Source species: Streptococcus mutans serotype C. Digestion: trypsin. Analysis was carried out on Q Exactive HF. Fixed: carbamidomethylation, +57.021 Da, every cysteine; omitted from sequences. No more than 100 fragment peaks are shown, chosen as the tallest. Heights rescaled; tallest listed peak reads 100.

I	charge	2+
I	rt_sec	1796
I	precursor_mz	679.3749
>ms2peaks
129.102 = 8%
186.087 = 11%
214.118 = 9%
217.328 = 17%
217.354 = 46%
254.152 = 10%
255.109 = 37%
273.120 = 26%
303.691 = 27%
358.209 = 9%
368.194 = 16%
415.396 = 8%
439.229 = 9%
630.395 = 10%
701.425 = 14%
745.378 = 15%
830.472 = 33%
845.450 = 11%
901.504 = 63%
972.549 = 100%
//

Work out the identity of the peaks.
129.10 (y1-18) | 186.09 (b3) | 255.11 (b4-18) | 273.12 (b4) | 368.19 (b5-18) | 439.23 (b6-18) | 630.40 (y6) | 701.43 (y7) | 830.47 (y8) | 901.50 (y9) | 972.55 (y10)

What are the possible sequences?
GGASIAAEAGANLKK
Match probability: 0.99
Next best: none

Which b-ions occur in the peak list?
b3 and b4.

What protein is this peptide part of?
NAD-dependent succinate-semialdehyde dehydrogenase (IGS65_007430, A0AAX1K196), residues 211 to 225.

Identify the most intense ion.
It is y10 at m/z 972.549: the last 10 residues (AAEAGANLKK), charge 1+.